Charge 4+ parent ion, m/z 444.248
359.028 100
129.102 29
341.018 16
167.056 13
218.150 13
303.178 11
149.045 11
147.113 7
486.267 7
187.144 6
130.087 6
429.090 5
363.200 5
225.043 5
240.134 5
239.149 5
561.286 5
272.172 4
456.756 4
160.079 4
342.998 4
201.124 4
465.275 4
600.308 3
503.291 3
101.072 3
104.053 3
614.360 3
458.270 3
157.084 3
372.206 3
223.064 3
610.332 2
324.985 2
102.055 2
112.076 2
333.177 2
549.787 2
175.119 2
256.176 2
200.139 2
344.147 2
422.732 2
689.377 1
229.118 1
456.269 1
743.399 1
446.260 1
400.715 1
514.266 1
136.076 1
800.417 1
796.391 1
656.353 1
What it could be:
1. VRTEKETIQKDLDAK	0.99
Calculated mass: 1772.9632 Da
Share of listed intensity explained: 34%
Bond coverage: 11 of 14
Source protein: Nucleoprotein TPR (TPR, P12270)
Residues: 1406-1420
Protein's organism: Homo sapiens
Measured neutral mass: 1772.963 Da
Stretches of unproven order: V1-R2, T3-E4, I8-Q9
What each peak is: 101.07: immonium Q; 102.06: immonium E; 129.10: y1-H2O; 130.09: y1-NH3; 147.11: y1; 200.14: y2-H2O; 201.12: y2-NH3; 218.15: y2; 239.15: b2-NH3; 256.18: b2; 333.18: y3; 344.15: int(DLD); 363.20: b6-H2O(2+); 372.21: b6(2+); 400.72: y7-NH3(2+); 422.73: b7(2+); 446.26: y4; 456.76: y8-H2O(2+); 458.27: a4; 486.27: b4; 561.29: y5; 614.36: b5; 656.35: b11-NH3(2+); 689.38: y6; 743.40: b6; 800.42: y7-NH3

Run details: Species of origin: Homo sapiens. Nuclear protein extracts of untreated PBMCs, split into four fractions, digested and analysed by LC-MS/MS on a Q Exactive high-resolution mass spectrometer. Recorded for this sample: material: peripheral blood mononuclear cells; treatment: untreated control; extract: nuclear proteins; method: Q Exactive LC-MS/MS. Protein cleavage by trypsin. Precursors were fragmented using HCD.